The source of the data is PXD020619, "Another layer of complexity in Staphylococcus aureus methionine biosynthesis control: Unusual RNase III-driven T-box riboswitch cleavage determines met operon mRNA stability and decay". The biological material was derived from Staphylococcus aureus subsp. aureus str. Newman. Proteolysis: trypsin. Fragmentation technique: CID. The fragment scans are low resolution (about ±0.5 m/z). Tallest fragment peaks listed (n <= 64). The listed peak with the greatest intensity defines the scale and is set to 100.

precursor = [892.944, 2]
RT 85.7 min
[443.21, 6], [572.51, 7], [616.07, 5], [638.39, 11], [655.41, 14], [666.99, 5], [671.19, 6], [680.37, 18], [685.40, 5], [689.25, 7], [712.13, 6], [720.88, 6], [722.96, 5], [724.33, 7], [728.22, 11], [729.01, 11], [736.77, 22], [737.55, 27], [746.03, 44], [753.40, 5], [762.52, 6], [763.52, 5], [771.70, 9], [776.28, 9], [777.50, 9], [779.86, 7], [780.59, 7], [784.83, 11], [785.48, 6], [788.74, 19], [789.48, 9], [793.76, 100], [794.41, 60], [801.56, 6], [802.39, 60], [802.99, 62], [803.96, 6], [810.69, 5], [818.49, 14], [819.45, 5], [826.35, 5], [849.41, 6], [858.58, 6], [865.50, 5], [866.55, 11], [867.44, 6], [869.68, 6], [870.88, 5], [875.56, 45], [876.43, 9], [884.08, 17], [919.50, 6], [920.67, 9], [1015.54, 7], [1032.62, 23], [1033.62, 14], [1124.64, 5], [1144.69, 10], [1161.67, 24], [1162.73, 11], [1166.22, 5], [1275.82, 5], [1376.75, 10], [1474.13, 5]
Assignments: 753.40 -> y6, 866.55 -> y7 +L, 655.41 -> b5, 818.49 -> b6 +Y, 919.50 -> b7 +T, 1032.62 -> b8 +L, 1161.67 -> b9 +E, 1275.82 -> b10 +N, 1376.75 -> b11 +T, 746.03 -> b12²⁺ +N, 802.39 -> b13²⁺ +I, 849.41 -> y7-NH3, 638.39 -> b5-NH3, 801.56 -> b6-NH3, 1015.54 -> b8-NH3, 1144.69 -> b9-NH3, 884.08 -> precursor-H2O²⁺, 819.45 -> b6 13C, 867.44 -> y7 13C, 1033.62 -> b8 13C, 1162.73 -> b9 13C
Candidates, best first:
- QRIEQYTLENTNIY | 99%
Formula: C78H121N21O27
Theoretical neutral mass: 1783.8741 Da
Protein match: Dihydrolipoamide acetyltransferase component of pyruvate dehydrogenase complex (NWMN_1421, A0A0H3K8P0)
Residues: 411-424
Organism: Staphylococcus aureus